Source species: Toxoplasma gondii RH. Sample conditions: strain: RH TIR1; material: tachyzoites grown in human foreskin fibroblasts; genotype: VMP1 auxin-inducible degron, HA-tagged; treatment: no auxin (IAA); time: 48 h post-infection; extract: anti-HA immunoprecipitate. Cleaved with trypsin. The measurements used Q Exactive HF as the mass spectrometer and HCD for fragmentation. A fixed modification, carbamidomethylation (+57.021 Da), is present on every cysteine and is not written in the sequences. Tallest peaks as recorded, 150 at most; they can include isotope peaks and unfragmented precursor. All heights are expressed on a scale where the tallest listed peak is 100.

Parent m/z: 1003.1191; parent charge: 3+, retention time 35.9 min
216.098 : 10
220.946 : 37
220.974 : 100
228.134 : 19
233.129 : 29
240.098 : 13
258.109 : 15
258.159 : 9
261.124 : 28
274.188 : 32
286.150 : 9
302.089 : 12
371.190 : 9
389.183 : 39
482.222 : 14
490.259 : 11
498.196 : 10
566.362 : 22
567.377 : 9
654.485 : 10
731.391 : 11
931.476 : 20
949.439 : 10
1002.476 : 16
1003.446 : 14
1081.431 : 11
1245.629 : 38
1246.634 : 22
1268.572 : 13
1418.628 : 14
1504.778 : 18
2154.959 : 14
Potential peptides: no reliable match
Observed mass: 3006.335 Da